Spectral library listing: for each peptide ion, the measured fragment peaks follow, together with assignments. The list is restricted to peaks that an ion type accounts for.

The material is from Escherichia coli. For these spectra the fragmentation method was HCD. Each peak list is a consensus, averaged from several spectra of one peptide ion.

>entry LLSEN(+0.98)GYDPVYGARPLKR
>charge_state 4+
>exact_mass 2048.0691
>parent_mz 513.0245
m/z (Th)   Height     assignment
169.134    2228       internal-PV-CO
175.120    3878       y1+
183.114    412        internal-LS-H2O
189.088    1034       internal-SE-CO
197.129    969        internal-PV
199.181    2891       a2+
201.124    541        internal-LS
217.083    856        internal-SE
227.176    1223       b2+
279.099    520        internal-YD
312.156    331        internal-DPV
332.111    345        internal-SEN(+0.98)
386.238    1420       y10+++
399.263    1568       y7++
451.147    605        internal-N(+0.98)GYD
472.281    810        y8-NH3++
480.793    7204       y8++
530.327    2213       y9++
570.345    627        y10-NH3++
578.853    10000      y10++
597.289    413        b6-H2O+
615.303    378        b6+
636.367    1175       y11++
746.413    816        y13++
780.491    409        y7-NH3+
803.924    843        y14++
893.393    586        b8+
943.551    482        y8-NH3+
Assignment confidence: 0.99